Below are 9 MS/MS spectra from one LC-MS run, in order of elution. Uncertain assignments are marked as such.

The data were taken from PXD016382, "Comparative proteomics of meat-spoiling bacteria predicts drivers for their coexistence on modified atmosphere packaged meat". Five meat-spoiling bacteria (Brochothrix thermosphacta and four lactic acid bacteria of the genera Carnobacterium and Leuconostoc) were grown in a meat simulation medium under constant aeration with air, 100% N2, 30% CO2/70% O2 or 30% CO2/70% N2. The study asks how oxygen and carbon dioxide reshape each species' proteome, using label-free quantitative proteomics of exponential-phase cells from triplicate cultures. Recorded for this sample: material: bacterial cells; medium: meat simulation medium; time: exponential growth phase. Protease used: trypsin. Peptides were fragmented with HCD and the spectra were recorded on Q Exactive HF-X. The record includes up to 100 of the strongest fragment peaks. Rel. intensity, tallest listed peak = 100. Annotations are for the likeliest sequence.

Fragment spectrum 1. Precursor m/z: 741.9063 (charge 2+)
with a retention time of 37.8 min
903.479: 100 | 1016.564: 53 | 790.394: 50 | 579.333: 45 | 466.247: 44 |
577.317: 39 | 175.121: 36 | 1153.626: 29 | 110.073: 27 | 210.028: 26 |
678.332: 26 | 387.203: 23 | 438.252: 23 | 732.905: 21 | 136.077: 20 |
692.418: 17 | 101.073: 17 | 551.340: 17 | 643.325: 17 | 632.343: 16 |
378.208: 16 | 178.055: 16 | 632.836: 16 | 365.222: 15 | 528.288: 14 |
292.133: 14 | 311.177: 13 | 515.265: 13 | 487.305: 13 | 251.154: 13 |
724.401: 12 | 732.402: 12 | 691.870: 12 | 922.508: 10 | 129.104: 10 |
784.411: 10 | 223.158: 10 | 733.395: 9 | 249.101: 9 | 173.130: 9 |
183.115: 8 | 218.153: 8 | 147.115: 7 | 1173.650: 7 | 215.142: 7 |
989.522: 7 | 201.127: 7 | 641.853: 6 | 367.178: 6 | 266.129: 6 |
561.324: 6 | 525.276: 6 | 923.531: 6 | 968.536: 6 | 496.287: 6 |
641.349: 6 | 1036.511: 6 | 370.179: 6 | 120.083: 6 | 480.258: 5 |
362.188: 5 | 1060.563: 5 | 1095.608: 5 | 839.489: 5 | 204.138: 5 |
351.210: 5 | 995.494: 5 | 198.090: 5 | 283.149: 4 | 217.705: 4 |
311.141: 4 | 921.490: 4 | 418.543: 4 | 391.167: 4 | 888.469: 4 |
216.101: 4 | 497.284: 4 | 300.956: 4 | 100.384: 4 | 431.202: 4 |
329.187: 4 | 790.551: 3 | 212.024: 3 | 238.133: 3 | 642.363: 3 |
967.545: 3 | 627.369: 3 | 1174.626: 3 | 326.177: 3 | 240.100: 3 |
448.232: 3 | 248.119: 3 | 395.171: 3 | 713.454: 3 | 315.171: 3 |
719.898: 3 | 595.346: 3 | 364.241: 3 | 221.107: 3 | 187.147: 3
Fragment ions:
175.121 → y1 +R
387.203 → y3 +PD
515.265 → y4 +Q
643.325 → y5 +Q
790.394 → y6 +F
903.479 → y7 +I
1016.564 → y8 +I
1153.626 → y9 +H
577.317 → y9^2
641.349 → y10^2 +Q
691.870 → y11^2 +T
201.127 → b2 +VT
329.187 → b3 +Q
466.247 → b4 +H
579.333 → b5 +I
692.418 → b6 +I
839.489 → b7 +F
967.545 → b8 +Q
1095.608 → b9 +Q
370.179 → y3-17
632.343 → y10-18^2
632.836 → y10-17^2
183.115 → b2-18
311.177 → b3-18
448.232 → b4-18
561.324 → b5-18
173.130 → a2
438.252 → a4
551.340 → a5
732.402 → parent-18^2
223.158 → internal HI-28
238.133 → internal QH-28
251.154 → internal HI
266.129 → internal QH
364.241 → internal HII
367.178 → internal TQH
101.073 → imm. Q
110.073 → imm. H
120.083 → imm. F
641.853 → y10^2 isotope
732.905 → parent-18^2 isotope
Candidate peptides:
* VTQHIIFQQPDR via the M+1 peak	0.99
Elemental formula: C66H104N20O19; Monoisotopic mass: 1480.7787 Da; Intensity explained: 64%; Species: Leuconostoc gelidum

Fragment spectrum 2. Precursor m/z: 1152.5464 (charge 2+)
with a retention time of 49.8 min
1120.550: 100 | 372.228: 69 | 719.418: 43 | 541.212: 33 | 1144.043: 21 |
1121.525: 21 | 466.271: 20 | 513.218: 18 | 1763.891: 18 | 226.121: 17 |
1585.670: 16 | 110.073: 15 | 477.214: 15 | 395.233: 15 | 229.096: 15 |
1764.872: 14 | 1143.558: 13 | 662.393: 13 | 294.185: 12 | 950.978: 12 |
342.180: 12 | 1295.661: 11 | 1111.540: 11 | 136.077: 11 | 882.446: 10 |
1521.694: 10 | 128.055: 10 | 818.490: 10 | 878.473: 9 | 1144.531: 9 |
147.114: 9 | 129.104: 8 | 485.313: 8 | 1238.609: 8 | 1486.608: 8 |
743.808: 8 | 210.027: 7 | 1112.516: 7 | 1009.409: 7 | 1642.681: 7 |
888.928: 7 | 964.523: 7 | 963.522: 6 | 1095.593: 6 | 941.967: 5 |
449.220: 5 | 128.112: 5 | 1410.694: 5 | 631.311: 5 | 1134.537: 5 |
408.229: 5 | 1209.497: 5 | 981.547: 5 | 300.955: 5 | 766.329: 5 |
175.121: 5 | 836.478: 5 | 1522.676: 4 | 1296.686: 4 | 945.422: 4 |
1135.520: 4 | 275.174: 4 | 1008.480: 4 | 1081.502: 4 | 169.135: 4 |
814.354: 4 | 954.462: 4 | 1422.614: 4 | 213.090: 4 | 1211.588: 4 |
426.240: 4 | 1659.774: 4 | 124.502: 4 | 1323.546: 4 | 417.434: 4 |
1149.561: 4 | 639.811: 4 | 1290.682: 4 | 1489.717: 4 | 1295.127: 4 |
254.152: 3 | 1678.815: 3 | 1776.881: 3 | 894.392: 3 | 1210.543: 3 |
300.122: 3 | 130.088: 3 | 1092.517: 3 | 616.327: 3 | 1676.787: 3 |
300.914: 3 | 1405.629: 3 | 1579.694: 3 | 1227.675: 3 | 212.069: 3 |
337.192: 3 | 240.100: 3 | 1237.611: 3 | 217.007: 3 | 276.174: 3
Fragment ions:
147.114 → y1 +K
294.185 → y2 +F
395.233 → y3 +T
466.271 → y4 +A
662.393 → y6 +PV
719.418 → y7 +G
818.490 → y8 +V
981.547 → y9 +Y
1095.593 → y10 +N
1295.661 → y12 +AE
1410.694 → y13 +D
1763.891 → y16 +PQQ
882.446 → y16^2
950.978 → y17^2 +H
1008.480 → y18^2 +D
541.212 → b4
766.329 → b6 +PQ
894.392 → b7 +Q
1009.409 → b8 +D
1209.497 → b10 +AE
1323.546 → b11 +N
1486.608 → b12 +Y
743.808 → b12^2
1585.670 → b13 +V
1642.681 → b14 +G
129.104 → y1-18
130.088 → y1-17
276.174 → y2-18
963.522 → y9-18
964.523 → y9-17
941.967 → y17-18^2
477.214 → b4-64
945.422 → b8-64
1422.614 → b12-64
513.218 → a4
1120.550 → parent-64^2
1143.558 → parent-18^2
1144.043 → parent-17^2
254.152 → internal VGP
110.073 → imm. H
136.077 → imm. Y
Candidate peptides:
* [+27.9949]-M[+15.9949]IDHPQQDAENYVGPVATFK	0.55

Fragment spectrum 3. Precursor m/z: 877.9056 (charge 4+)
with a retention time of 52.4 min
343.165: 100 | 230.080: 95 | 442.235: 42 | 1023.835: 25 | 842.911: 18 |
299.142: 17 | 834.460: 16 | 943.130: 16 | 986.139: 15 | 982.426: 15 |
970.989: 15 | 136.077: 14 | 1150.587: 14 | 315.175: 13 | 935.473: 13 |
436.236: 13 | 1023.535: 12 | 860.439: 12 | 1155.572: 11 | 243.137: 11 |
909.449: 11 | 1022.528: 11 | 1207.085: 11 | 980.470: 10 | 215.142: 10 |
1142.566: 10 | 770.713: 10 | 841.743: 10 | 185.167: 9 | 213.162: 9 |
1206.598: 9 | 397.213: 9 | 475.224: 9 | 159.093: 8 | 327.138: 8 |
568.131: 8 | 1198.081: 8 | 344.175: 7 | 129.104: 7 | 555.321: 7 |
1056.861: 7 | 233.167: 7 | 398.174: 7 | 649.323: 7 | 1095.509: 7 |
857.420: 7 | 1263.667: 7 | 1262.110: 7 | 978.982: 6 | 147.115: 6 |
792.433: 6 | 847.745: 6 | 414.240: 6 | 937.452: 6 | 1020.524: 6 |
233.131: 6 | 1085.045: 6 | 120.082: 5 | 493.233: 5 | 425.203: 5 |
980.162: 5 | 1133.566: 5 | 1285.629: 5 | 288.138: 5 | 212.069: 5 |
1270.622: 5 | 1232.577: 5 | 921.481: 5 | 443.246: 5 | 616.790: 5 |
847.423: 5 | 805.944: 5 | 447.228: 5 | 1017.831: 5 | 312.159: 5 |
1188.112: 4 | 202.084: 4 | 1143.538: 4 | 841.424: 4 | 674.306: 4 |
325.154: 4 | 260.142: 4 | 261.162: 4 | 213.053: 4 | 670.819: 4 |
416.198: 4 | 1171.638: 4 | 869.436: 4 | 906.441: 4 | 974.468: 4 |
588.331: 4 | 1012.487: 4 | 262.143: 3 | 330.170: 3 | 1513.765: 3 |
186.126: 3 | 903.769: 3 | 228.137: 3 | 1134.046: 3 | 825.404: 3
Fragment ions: nothing assigned
Candidate peptides: unidentified

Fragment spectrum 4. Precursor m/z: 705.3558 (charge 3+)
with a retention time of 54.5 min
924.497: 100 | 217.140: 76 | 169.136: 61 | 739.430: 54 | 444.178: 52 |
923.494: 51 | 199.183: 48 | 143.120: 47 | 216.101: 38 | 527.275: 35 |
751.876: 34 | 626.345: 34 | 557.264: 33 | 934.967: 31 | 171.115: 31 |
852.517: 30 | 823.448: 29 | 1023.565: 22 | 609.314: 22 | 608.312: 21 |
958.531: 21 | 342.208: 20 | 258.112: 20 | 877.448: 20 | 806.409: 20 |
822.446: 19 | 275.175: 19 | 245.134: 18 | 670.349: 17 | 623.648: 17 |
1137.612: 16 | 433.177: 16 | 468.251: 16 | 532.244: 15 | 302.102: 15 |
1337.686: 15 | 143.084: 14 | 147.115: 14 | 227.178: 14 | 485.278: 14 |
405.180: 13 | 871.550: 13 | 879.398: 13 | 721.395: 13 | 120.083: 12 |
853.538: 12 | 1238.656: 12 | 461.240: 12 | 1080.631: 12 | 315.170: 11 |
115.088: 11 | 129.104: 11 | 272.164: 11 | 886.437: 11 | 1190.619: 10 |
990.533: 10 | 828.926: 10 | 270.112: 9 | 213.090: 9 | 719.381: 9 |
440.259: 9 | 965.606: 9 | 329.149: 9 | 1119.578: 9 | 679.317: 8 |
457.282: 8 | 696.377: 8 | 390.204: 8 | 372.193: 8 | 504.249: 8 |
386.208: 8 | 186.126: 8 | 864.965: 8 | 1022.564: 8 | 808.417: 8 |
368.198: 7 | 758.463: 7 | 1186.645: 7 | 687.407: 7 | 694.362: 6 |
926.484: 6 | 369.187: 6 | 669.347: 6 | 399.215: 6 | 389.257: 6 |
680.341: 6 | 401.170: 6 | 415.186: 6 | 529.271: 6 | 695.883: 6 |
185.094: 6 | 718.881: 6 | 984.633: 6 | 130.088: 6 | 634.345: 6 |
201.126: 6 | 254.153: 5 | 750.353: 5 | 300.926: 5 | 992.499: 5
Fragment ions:
147.115 → y1 +K
389.257 → y3 +NK
719.381 → y6 +NTD
806.409 → y7 +S
877.448 → y8 +A
990.533 → y9 +L
1119.578 → y10 +E
1190.619 → y11 +A
1337.686 → y12 +F
669.347 → y12^2
718.881 → y13^2 +V
828.926 → y15^2 +GY
886.437 → y16^2 +D
934.967 → y17^2 +P
623.648 → y17^3
245.134 → b2 +IM
129.104 → y1-18
130.088 → y1-17
217.140 → a2
120.083 → imm. F
Candidate peptides:
* IMPDGYVFAELASNTDNKK via the M+1 peak	0.99
Elemental formula: C93H145N23O31S; Monoisotopic mass: 2112.0198 Da; Intensity explained: 19%

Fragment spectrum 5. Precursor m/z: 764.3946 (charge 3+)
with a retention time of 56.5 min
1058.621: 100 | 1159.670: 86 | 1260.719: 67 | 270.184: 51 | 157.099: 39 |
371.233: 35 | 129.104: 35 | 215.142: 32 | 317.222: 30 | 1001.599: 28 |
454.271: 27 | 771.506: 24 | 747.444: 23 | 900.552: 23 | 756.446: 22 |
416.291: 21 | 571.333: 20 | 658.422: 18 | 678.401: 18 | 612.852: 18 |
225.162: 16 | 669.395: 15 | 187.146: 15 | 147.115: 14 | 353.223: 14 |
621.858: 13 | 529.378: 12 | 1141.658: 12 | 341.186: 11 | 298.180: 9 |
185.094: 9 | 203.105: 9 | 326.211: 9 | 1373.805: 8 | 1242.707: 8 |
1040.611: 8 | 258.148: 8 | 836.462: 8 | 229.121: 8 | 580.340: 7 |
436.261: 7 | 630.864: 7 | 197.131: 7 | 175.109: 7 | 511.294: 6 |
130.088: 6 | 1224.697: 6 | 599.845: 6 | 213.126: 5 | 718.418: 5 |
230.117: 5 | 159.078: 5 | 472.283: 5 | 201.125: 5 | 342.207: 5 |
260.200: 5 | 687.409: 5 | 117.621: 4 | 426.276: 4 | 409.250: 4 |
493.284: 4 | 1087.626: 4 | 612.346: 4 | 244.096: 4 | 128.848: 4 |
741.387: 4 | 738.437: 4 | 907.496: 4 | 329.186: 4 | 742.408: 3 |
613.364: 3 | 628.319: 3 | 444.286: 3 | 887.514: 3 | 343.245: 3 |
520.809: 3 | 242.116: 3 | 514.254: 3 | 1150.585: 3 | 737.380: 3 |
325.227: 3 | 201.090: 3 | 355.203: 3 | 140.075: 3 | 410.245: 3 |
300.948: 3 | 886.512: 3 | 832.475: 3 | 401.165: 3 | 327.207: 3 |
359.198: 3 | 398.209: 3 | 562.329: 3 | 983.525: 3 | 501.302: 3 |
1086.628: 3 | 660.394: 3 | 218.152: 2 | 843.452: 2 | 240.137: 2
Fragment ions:
147.115 → y1 +K
218.152 → y2 +A
836.462 → y8
907.496 → y9 +A
1150.585 → y11 +DQ
201.090 → b2 +EA
401.165 → b4 +AE
514.254 → b5 +I
129.104 → y1-18
130.088 → y1-17
201.125 → y2-17
562.329 → y5-17
Candidate peptides:
* EAAEILSAN[+0.9840]GAIDQAAADTFIAK	0.40

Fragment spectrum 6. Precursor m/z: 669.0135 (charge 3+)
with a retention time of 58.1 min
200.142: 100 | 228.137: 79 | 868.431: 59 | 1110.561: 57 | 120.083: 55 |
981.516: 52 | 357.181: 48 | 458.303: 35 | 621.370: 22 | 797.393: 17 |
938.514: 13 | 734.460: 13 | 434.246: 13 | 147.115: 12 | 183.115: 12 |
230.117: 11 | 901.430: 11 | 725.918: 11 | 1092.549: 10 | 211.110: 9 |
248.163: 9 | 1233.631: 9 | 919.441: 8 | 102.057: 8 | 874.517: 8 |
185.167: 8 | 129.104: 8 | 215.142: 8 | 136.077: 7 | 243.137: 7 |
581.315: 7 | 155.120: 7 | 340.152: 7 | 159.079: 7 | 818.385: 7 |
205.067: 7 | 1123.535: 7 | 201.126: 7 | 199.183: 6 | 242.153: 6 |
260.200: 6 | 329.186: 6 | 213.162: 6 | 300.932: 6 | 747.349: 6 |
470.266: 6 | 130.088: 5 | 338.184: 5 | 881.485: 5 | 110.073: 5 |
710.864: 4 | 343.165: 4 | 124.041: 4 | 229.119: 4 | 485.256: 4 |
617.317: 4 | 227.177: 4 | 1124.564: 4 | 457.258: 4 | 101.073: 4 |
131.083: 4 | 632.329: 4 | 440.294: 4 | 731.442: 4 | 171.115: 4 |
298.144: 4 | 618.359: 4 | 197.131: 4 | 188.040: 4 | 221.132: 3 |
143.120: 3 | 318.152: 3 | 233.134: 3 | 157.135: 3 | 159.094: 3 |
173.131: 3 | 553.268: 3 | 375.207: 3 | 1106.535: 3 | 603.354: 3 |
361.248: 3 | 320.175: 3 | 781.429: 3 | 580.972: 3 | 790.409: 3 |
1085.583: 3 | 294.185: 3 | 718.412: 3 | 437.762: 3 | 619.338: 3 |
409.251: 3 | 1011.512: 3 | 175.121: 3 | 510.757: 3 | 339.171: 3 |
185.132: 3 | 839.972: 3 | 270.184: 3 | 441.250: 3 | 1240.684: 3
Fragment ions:
147.115 → y1 +K
260.200 → y2 +L
361.248 → y3 +T
458.303 → y4 +P
621.370 → y5 +Y
734.460 → y6 +I
881.485 → y7 +M[+15.9949]
441.250 → y7^2
938.514 → y8 +G
1085.583 → y9 +F
201.126 → b2 +LS
338.184 → b3 +H
485.256 → b4 +F
632.329 → b5 +F
747.349 → b6 +D
818.385 → b7 +A
919.441 → b8 +T
1123.535 → b10 +FG
129.104 → y1-18
130.088 → y1-17
440.294 → y4-18
603.354 → y5-18
409.251 → y7-64^2
874.517 → y8-64
183.115 → b2-18
320.175 → b3-18
901.430 → b8-18
553.268 → b10-18^2
173.131 → a2
457.258 → a4
318.152 → internal GM[+15.9949]I
110.073 → imm. H
120.083 → imm. F
136.077 → imm. Y
Candidate peptides:
* LSHFFDATFGM[+15.9949]IYPTLK via the M+1 peak	0.99
Elemental formula: C96H138N20O25S; Monoisotopic mass: 2002.9863 Da; Intensity explained: 30%

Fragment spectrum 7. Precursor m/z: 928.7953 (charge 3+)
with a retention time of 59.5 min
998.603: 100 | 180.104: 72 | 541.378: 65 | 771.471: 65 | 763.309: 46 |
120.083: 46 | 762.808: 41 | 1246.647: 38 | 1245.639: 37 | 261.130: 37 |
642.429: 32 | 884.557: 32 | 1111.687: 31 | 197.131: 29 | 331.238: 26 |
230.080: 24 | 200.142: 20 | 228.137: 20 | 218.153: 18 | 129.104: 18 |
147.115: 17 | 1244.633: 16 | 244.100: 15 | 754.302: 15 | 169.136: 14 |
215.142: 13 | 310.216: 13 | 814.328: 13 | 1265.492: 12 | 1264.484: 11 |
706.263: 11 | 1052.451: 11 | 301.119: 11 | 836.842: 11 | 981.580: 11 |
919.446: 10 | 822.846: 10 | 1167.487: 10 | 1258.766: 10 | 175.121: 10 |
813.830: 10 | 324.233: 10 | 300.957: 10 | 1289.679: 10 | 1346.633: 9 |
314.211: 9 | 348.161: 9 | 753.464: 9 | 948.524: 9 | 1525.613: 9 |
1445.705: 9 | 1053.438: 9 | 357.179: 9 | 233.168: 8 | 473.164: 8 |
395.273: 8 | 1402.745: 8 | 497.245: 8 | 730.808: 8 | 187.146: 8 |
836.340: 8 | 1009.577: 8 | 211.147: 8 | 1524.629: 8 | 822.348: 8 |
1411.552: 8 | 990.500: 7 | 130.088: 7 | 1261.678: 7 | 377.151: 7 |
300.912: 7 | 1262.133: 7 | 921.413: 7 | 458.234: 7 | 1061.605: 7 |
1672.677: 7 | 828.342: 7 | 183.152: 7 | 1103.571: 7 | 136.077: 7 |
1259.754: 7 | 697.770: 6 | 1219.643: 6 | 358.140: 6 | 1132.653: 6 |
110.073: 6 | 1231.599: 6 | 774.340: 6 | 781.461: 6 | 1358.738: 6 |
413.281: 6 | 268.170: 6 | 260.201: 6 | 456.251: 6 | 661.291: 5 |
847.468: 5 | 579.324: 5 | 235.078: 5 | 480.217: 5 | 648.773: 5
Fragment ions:
147.115 → y1 +K
218.153 → y2 +A
331.238 → y3 +L
541.378 → y5 +PI
642.429 → y6 +T
771.471 → y7 +E
884.557 → y8 +I
998.603 → y9 +N
1111.687 → y10 +I
1258.766 → y11 +F
261.130 → b2 +IM[+15.9949]
348.161 → b3 +S
774.340 → b7
921.413 → b8 +F
1052.451 → b9 +M
1167.487 → b10 +D
1524.629 → b13 +QND
762.808 → b13^2
836.340 → b14^2 +F
129.104 → y1-18
130.088 → y1-17
200.142 → y2-18
314.211 → y3-17
753.464 → y7-18
981.580 → y9-17
197.131 → b2-64
754.302 → b13-17^2
183.152 → internal PI-28
211.147 → internal PI
228.137 → internal IN
230.080 → internal ND
235.078 → internal M[+15.9949]S
324.233 → internal PIL
357.179 → internal NIE
358.140 → internal DQN
377.151 → internal NDF
395.273 → internal PILA
458.234 → internal NIET
110.073 → imm. H
120.083 → imm. F
763.309 → b13^2 isotope
836.842 → b14^2 isotope
Candidate peptides:
* IM[+15.9949]SSAMHFMDQNDFINIETPILAK via the M+2 peak	0.95
Elemental formula: C122H192N30O38S3; Monoisotopic mass: 2781.3176 Da; Intensity explained: 59%

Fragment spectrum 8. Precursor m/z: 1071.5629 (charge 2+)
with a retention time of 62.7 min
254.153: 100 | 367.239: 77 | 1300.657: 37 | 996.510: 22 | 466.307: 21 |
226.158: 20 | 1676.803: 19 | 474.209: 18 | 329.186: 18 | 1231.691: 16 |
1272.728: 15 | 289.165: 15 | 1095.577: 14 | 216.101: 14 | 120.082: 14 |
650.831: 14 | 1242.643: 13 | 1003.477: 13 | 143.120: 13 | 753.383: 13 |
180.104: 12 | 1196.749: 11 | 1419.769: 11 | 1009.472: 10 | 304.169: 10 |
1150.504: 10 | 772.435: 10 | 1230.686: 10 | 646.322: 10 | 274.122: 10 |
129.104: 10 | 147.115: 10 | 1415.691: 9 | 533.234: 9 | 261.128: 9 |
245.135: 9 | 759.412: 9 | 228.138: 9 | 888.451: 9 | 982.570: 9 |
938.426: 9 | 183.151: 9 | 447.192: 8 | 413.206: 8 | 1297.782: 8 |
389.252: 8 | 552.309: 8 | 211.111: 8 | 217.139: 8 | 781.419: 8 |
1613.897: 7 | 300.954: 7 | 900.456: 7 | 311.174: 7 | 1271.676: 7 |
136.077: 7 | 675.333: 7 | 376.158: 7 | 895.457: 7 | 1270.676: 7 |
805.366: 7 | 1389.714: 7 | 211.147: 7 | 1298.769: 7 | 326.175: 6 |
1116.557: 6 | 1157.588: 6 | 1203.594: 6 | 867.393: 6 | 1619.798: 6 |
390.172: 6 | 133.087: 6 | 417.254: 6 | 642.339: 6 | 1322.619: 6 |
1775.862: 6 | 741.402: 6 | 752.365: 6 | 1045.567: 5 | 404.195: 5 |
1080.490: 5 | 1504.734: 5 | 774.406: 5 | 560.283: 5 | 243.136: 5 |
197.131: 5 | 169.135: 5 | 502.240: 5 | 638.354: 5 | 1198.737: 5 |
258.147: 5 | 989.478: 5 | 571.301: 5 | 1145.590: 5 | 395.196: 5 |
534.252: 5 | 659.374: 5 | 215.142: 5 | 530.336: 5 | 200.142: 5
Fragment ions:
147.115 → y1 +K
552.309 → y4 +YLE
781.419 → y6 +TQ
895.457 → y7 +N
996.510 → y8 +T
1095.577 → y9 +V
1242.643 → y10 +F
1389.714 → y11 +F
1504.734 → y12 +D
1619.798 → y13 +D
1676.803 → y14 +G
1775.862 → y15 +V
888.451 → y15^2
254.153 → b2 +[+26.0157]-VQ
367.239 → b3 +L
466.307 → b4 +V
638.354 → b6 +GD
753.383 → b7 +D
900.456 → b8 +F
129.104 → y1-18
258.147 → y2-18
226.158 → a2
120.082 → imm. F
136.077 → imm. Y
Candidate peptides:
* [+26.0157]-VQLVGDDFFVTNTQYLEK	0.90
Monoisotopic mass: 2141.0681 Da; Intensity explained: 39%

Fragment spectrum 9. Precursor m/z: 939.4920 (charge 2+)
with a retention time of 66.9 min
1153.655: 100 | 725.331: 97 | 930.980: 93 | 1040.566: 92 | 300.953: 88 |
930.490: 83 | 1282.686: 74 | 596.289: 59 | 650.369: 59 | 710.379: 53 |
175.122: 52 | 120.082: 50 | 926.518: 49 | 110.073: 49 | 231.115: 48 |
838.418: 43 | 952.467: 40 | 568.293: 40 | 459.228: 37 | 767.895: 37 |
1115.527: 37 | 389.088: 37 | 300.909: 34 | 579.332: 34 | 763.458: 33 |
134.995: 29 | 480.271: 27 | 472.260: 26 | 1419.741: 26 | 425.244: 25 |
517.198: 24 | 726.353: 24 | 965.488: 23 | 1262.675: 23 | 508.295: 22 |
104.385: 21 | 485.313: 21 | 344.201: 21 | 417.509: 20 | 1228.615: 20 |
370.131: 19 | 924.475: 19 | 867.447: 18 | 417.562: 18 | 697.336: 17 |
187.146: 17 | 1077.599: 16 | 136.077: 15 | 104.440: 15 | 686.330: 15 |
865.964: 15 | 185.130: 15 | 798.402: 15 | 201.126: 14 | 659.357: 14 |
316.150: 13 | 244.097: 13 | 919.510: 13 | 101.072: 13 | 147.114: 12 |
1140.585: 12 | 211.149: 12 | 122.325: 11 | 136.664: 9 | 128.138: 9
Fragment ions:
175.122 → y1 +R
508.295 → y4 +SFV
579.332 → y5 +A
650.369 → y6 +A
763.458 → y7 +I
926.518 → y8 +Y
1040.566 → y9 +N
1153.655 → y10 +I
1282.686 → y11 +E
1419.741 → y12 +H
710.379 → y12^2
767.895 → y13^2 +D
231.115 → b2 +[+26.0157]-FG
344.201 → b3 +L
459.228 → b4 +D
596.289 → b5 +H
725.331 → b6 +E
838.418 → b7 +I
952.467 → b8 +N
1115.527 → b9 +Y
1228.615 → b10 +I
568.293 → a5
697.336 → a6
930.490 → parent-18^2
930.980 → parent-17^2
185.130 → internal IA
110.073 → imm. H
120.082 → imm. F
136.077 → imm. Y
Candidate peptides:
* [+26.0157]-FGLDHEINYIAASFVR	0.80